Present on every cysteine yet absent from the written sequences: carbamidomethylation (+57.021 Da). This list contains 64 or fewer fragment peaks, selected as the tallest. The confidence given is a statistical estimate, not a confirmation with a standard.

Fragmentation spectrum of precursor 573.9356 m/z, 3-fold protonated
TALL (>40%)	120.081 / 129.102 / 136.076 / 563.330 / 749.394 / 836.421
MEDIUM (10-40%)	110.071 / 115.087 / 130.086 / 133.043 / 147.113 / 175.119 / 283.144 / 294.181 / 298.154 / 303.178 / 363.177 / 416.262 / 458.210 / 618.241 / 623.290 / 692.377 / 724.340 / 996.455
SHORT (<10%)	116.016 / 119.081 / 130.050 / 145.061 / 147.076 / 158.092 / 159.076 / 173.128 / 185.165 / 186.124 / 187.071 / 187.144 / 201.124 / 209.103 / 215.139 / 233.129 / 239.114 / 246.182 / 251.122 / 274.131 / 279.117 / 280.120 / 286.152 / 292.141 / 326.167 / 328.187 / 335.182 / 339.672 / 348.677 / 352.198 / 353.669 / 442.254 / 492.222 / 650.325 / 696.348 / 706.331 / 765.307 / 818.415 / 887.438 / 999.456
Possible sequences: {"GPHAPYTCSGEFLQR": "99%"}
Calculated monoisotopic mass: 1718.7835 Da
Precursor error: +0.9 ppm
Bond coverage: 11 of 14
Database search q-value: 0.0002
Observed mass: 1718.785 Da
Termini: one end was not made by the enzyme
Residues the ladder does not order: G1-H3, P5-Y6
Annotated peaks:
| m/z | ion |
|---|---|
| 110.071 | immonium H |
| 120.081 | immonium F |
| 133.043 | immonium C(cam) |
| 136.076 | immonium Y |
| 145.061 | SG internal |
| 158.092 | y(1)-NH3 |
| 159.076 | GE-CO internal |
| 175.119 | y(1) |
| 187.071 | GE internal |
| 209.103 | HA internal |
| 274.131 | b(3)-H2O |
| 286.152 | y(2)-NH3 |
| 292.141 | b(3) |
| 303.178 | y(2) |
| 335.182 | a(4) |
| 353.669 | b(7)-H2O++ |
| 363.177 | b(4) |
| 416.262 | y(3) |
| 563.330 | y(4) |
| 623.290 | b(6) |
| 692.377 | y(5) |
| 696.348 | a(7) |
| 706.331 | b(7)-H2O |
| 724.340 | b(7) |
| 749.394 | y(6) |
| 818.415 | y(7)-H2O |
| 836.421 | y(7) |
| 996.455 | y(8) |

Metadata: Proteolysis was carried out with trypsin. Instrument: Orbitrap Exploris 480 (fragmentation by HCD).